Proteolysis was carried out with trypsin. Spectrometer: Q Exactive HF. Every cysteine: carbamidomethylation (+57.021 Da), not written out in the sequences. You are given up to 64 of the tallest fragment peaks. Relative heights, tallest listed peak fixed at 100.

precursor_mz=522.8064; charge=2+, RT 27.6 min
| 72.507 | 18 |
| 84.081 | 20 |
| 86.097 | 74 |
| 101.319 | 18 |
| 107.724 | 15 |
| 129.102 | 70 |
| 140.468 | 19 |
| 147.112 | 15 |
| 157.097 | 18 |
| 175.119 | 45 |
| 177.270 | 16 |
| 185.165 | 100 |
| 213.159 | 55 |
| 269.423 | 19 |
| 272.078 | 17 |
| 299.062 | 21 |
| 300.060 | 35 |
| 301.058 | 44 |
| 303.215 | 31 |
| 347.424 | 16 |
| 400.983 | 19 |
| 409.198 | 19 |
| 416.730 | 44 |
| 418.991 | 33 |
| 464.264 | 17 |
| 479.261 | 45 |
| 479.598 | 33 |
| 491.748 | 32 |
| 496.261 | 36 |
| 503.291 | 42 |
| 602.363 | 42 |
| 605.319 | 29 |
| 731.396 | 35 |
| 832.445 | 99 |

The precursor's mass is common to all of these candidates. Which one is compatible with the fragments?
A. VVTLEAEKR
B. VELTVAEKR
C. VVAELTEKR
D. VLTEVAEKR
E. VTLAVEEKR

Answer D: VLTEVAEKR.

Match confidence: confident, 99%
Assigned peaks: 84.081 [imm K-NH3] | 86.097 [imm L/I] | 175.119 [y1+] | 185.165 [a2+] | 213.159 [b2+] | 303.215 [y2+] | 416.730 [y7++] | 464.264 [y8-H2O++] | 503.291 [y4+] | 602.363 [y5+] | 731.396 [y6+] | 832.445 [y7+]